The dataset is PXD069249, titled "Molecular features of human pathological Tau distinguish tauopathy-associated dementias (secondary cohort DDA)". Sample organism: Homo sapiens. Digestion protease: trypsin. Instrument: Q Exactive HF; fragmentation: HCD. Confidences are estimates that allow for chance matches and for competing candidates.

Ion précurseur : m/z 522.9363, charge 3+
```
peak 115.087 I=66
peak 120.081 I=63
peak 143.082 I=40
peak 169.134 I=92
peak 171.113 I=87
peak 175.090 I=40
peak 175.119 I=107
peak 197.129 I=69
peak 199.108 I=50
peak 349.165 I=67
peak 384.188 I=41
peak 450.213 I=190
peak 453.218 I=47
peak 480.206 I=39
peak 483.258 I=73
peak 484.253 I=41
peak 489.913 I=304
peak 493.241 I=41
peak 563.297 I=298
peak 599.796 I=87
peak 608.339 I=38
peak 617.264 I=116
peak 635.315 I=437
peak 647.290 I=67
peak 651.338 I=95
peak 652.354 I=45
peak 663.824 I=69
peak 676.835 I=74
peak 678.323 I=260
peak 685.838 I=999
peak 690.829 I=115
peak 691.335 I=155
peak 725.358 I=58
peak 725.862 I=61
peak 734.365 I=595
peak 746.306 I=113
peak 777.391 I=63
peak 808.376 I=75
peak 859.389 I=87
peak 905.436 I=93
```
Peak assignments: none made
Best candidate: not identified
Measured neutral mass: 1565.787 Da